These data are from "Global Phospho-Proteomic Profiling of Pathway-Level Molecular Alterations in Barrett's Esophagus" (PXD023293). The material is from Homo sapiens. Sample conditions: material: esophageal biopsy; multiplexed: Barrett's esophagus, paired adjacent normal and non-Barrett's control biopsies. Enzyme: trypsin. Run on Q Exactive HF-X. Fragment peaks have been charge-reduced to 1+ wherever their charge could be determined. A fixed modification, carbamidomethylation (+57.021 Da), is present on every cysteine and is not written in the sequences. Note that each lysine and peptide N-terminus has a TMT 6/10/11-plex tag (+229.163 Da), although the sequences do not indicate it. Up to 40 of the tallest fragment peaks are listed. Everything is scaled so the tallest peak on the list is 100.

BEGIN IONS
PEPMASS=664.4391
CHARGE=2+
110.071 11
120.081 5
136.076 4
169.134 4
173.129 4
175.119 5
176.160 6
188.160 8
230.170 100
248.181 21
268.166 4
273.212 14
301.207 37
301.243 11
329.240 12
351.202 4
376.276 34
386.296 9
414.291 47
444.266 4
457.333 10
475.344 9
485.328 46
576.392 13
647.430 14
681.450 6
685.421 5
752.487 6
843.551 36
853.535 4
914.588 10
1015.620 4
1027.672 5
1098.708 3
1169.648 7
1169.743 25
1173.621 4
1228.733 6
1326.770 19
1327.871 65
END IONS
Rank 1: ALAPVATVK (almost certain, 99%)
Modified residues: only the fixed ones
Calculated monoisotopic mass: 1326.8641 Da
Mass error: -0.3 ppm
Matched intensity: 73%
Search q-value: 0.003
Organism: Homo sapiens
Peptide ends: one end was not made by the enzyme
Peak assignments:
ion	m/z
intact tag	230.170
internal APV	268.166
a1	273.212
b1	301.207
y1	376.276
a2	386.296
b2	414.291
a3	457.333
y2	475.344
b3	485.328
y3	576.392
y4	647.430
b5	681.450
b6	752.487
y6	843.551
b7	853.535
y7	914.588
y8	1027.672
precursor	1327.871